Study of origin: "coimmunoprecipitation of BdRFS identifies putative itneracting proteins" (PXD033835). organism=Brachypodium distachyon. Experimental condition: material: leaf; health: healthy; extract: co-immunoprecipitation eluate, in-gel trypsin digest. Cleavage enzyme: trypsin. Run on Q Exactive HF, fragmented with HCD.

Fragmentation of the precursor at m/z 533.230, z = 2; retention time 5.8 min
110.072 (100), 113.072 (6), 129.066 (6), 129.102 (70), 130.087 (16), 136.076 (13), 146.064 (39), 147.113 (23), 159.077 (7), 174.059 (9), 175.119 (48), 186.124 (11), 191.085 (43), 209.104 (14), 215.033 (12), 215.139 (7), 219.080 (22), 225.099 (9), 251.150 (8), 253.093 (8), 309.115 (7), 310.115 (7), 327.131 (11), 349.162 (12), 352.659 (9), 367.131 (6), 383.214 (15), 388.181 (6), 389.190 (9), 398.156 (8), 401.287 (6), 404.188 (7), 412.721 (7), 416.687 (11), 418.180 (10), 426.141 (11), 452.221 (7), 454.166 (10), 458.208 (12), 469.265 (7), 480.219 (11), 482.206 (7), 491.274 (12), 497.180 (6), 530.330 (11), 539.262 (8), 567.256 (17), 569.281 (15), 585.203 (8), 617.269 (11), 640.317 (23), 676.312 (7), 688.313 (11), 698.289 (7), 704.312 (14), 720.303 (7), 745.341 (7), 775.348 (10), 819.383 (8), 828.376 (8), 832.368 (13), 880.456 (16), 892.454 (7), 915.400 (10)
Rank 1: [+42.0106]-MDHAADAHR
Posterior probability: 0.99
Elemental formula: C42H64N16O15S
Theoretical neutral mass: 1064.4458 Da
Intensity explained: 30%
Backbone bonds with an ion: 6 of 8
Taxon: Brachypodium distachyon
Order not fixed by the main ion series: A5-D6, A7-H8
Ions assigned: 175.119 [y1], 383.214 [y3], 569.281 [y5], 640.317 [y6], 389.190 [y7 2+], 174.059 [b1], 426.141 [b3], 497.180 [b4], 146.064 [a1], 110.072 [imm H]